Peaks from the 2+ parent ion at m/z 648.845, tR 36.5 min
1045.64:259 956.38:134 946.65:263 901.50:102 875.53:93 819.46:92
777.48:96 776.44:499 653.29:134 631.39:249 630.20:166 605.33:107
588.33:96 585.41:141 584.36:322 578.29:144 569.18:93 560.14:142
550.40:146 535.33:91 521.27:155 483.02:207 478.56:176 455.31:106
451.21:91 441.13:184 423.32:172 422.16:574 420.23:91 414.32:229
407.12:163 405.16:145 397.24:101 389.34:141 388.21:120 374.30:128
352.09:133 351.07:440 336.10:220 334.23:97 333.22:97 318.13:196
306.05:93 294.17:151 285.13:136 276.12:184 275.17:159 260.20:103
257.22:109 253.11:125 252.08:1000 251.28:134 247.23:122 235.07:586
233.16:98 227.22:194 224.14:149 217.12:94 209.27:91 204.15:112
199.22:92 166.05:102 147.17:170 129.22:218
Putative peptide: NHVAVPTHFFK
Estimated confidence: 99%
Could also be: none close
Monoisotopic mass: 1295.6775 Da
Matched intensity: 48%
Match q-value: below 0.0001
Taxon: Homo sapiens
Precursor neutral mass: 1295.675 Da
Stretches of unproven order: N1-H2, P6-T7
Marked peaks: 147.17 y1; 224.14 a2; 235.07 b2-NH3; 252.08 b2; 276.12 y2-H2O; 294.17 y2; 333.22 b3-H2O; 334.23 b3-NH3; 351.07 b3; 352.09 b3 13C; 405.16 b4-NH3; 422.16 b4; 423.32 b4 13C; 441.13 y3; 521.27 b5; 578.29 y4; 776.44 y6; 777.48 y6 13C; 875.53 y7; 946.65 y8; 1045.64 y9

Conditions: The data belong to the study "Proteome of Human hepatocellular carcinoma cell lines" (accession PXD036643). Sample from Homo sapiens. Proteomic profiling of nine commonly used hepatocellular carcinoma cell lines, with each cell line's digest fractionated by high-pH reversed-phase chromatography into six fractions and analysed by data-dependent LC-MS/MS. The aim is a proteome overview of the cell lines and a spectral library for DIA quantification. The runs here are the six fractions of one replicate of the HCCLM3 cell line. Experimental condition: run type: fraction series; strain: HCCLM3; material: cultured cells; health: hepatocellular carcinoma; medium: DMEM with 10% fetal bovine serum; extract: whole-cell lysate tryptic peptides, high-pH reversed-phase fractionated; fraction: 6. Peptides were produced with trypsin as the protease. How were the spectra acquired? On Q Exactive HF, using HCD. Fragment m/z values are accurate only to about 0.5.